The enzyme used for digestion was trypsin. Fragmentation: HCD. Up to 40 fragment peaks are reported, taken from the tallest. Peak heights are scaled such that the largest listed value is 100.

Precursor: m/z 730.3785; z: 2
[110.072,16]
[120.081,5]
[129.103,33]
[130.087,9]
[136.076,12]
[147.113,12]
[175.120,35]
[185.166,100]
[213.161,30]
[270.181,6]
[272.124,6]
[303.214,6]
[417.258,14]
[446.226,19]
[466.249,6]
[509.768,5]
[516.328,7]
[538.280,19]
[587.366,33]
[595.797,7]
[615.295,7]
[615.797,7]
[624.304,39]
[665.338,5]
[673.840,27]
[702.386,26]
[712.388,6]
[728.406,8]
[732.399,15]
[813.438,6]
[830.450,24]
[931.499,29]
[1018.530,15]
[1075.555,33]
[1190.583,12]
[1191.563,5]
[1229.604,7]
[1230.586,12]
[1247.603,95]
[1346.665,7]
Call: IVGDGSTQDAVNKR - 99%
Modified residues: none | Chemical formula: C59H102N20O23 | Calculated monoisotopic mass: 1458.7427 Da | Error: -0.2 ppm | Explained intensity: 80% | Cleavages seen: 13 of 13
Labelled peaks:
ion	m/z
y1	175.120
a2	185.166
b2	213.161
b3	270.181
internal VGD	272.124
y2	303.214
y3	417.258
y8^2+	466.249
y9^2+	509.768
y4	516.328
y10^2+	538.280
y5	587.366
y11^2+	595.797
y12-H2O^2+	615.295
y12-NH3^2+	615.797
y12^2+	624.304
y13^2+	673.840
y6	702.386
y7	830.450
y8	931.499
y9	1018.530
y10	1075.555
y11	1190.583
y12-H2O	1229.604
y12-NH3	1230.586
y12	1247.603
y13	1346.665